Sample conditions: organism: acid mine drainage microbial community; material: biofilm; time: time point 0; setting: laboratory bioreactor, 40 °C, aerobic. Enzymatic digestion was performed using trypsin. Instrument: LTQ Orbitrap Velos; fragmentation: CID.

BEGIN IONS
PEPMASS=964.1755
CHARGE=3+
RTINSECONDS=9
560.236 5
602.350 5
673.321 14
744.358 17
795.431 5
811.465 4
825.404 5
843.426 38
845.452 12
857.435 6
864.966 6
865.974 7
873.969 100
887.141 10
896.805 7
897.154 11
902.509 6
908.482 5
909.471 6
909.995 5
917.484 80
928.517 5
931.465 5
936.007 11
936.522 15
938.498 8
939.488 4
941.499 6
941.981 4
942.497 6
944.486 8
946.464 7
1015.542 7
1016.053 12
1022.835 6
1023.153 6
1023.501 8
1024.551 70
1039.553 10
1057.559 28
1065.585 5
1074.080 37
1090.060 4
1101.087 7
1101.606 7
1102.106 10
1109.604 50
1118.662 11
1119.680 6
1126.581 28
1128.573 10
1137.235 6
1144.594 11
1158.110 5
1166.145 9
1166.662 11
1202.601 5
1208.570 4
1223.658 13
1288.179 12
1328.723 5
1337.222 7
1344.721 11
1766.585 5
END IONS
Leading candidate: AMLEDIAVLTSGTM[Oxidation]IAEDLGLKLENVK, 90%
Molecular formula: C125H216N30O43S2; Share of listed intensity explained: 68%; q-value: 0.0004; Measured neutral mass: 2889.505 Da
Peak identities:
602.350	y5
845.452	y15 2+
873.969	y16 2+
917.484	y17 2+
1024.551	y19 2+
1074.080	y20 2+
1109.604	y21 2+
1166.145	y22 2+
1223.658	y23 2+
1288.179	y24 2+
1344.721	y25 2+
560.236	b5
673.321	b6
744.358	b7
843.426	b8
1057.559	b10
1144.594	b11
864.966	y16-H2O 2+
908.482	y17-H2O 2+
1015.542	y19-H2O 2+
1101.087	y21-NH3 2+
938.498	b9-H2O
1039.553	b10-H2O
1126.581	b11-H2O